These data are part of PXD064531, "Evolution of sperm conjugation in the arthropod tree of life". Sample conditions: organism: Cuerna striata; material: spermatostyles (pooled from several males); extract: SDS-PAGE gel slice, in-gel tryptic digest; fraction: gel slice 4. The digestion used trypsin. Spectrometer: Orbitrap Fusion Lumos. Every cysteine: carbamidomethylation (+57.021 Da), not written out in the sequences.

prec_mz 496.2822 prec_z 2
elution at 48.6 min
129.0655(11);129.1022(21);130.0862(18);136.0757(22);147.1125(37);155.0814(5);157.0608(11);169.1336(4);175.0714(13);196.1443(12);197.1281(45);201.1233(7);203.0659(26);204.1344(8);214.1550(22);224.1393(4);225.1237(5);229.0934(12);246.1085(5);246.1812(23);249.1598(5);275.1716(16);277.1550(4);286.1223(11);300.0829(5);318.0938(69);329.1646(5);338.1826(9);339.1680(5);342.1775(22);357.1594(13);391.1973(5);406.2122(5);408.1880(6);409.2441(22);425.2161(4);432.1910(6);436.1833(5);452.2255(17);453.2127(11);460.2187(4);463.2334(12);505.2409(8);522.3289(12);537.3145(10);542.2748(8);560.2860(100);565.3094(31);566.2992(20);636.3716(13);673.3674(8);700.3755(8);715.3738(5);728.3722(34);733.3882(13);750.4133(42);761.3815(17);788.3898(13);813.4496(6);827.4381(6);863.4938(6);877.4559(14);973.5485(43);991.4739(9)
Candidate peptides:
1) QINNLYVK (confidence 0.99)
Calculated monoisotopic mass: 990.5498 Da | Precursor mass error: +0.0 ppm | Cleavages seen: 7 of 7 | Protein: ATP-dependent Clp protease proteolytic subunit (g.15580, A0A1B6EX21) | Precursor neutral mass: 990.550 Da
Peak assignments:
129.1022	y(1)-H2O
130.0862	y(1)-NH3
136.0757	imm. Y
147.1125	y(1)
214.1550	a(2)
224.1393	b(2)-H2O
225.1237	b(2)-NH3
246.1812	y(2)
338.1826	b(3)-H2O
339.1680	b(3)-NH3
342.1775	int INN
391.1973	int NLY
409.2441	y(3)
452.2255	b(4)-H2O
453.2127	b(4)-NH3
505.2409	int NNLY
522.3289	y(4)
565.3094	b(5)-H2O
636.3716	y(5)
728.3722	b(6)-H2O
733.3882	y(6)-NH3
750.4133	y(6)
827.4381	b(7)-H2O
863.4938	y(7)
Further peaks fit a co-eluting peptide: SDDLPGMAGK [z=2] - b(2) 203.0659, y(2) 204.1344, y(3) 275.1716, b(3) 318.0938, y(4) 406.2122, y(5) 463.2334, y(6) 560.2860, y(7) 673.3674